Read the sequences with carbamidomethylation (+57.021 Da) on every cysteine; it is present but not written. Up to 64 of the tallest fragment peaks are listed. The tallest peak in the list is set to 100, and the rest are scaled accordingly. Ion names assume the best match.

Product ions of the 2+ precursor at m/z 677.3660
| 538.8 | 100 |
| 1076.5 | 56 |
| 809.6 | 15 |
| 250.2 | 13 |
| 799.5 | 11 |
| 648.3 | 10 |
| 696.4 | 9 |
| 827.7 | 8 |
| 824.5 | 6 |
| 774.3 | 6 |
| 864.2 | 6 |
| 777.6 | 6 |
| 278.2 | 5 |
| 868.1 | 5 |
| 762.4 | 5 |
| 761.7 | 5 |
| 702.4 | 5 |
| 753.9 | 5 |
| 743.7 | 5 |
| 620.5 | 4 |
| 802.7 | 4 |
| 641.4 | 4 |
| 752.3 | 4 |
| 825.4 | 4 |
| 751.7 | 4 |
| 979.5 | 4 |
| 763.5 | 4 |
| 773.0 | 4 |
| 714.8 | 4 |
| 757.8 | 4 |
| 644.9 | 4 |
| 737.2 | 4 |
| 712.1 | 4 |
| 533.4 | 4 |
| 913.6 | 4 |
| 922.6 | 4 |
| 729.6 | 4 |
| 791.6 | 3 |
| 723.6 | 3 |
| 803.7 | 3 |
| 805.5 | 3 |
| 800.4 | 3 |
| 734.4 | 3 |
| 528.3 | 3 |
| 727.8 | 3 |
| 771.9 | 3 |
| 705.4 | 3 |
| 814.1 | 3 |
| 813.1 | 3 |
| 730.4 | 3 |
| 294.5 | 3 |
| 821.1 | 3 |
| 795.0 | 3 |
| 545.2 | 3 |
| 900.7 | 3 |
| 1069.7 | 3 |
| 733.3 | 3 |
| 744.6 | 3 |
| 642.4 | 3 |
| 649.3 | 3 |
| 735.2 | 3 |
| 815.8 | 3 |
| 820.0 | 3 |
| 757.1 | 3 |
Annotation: 250.2 (a2) | 278.2 (b2) | 528.3 (b5-NH3) | 533.4 (y4) | 538.8 (y9++) | 545.2 (b5) | 641.4 (b6-NH3) | 696.4 (y5) | 809.6 (y6) | 922.6 (y7) | 1076.5 (y9)
Candidate: NYPGILYCLLK (prob. 99%)
Mods: only the fixed ones; Precursor mass error: +0.9 ppm; Protein: Cholesterol side-chain cleavage enzyme, mitochondrial (CYP11A1, P00189); Residues: 296-306; Organism: Bos taurus; Stretches of unproven order: N1-Y2, P3-G4, C8-K11

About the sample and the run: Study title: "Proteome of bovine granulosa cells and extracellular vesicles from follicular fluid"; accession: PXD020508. Taxon: Bos taurus. Sample details: material: granulosa cells; setting: small antral follicles 3-6 mm; extract: SDS-PAGE 10 bands, in-gel trypsin digest. The protein sample was treated with trypsin for digestion. Instrument used: LTQ Orbitrap Velos. The fragment scans are low resolution (about ±0.5 m/z).